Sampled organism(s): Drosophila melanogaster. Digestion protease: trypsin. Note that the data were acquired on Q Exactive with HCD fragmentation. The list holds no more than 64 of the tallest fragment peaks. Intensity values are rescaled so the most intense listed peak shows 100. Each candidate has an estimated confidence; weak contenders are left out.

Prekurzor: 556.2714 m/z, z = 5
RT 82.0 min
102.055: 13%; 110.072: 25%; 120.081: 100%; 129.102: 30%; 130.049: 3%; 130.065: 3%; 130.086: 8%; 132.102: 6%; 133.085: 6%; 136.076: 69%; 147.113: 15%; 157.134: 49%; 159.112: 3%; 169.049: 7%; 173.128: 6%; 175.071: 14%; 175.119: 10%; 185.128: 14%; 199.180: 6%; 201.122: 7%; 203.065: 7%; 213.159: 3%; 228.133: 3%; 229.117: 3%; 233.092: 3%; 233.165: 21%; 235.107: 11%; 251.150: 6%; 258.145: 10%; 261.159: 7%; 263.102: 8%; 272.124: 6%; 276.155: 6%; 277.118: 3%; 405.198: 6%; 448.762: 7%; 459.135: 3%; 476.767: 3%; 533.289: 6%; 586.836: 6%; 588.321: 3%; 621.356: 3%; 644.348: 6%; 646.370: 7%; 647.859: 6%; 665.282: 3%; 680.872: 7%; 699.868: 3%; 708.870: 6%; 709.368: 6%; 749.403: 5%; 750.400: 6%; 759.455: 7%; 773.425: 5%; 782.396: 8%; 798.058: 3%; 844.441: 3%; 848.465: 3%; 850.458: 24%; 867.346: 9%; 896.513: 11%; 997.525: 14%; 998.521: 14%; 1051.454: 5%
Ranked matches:
#1 ALDSSYREEYFEDYLHLLKEEK	high, 99%
Modified residues: none | Theoretical neutral mass: 2776.3232 Da | Precursor mass error: -0.9 ppm | Cleavages seen: 13 of 21 | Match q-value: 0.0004 | Protein's organism: Drosophila melanogaster
Matched peaks:
E immonium 102.06
H immonium 110.07
F immonium 120.08
y1-H2O 129.10
y1-NH3 130.09
Y immonium 136.08
y1 147.11
a2 157.13
internal-SS 175.07
b2 185.13
internal-LD-CO 201.12
internal-DS 203.07
internal-LD 229.12
internal-LH 251.15
y2-H2O 258.15
y2 276.16
internal-FE 277.12
y3 405.20
y7^2 448.76
y4 533.29
y9^2 586.84
y10^2 644.35
y5 646.37
y11-H2O^2 699.87
y11^2 708.87
y11^2 13C 709.37
y6 759.46
y12^2 782.40
y7 896.51
b9 1051.45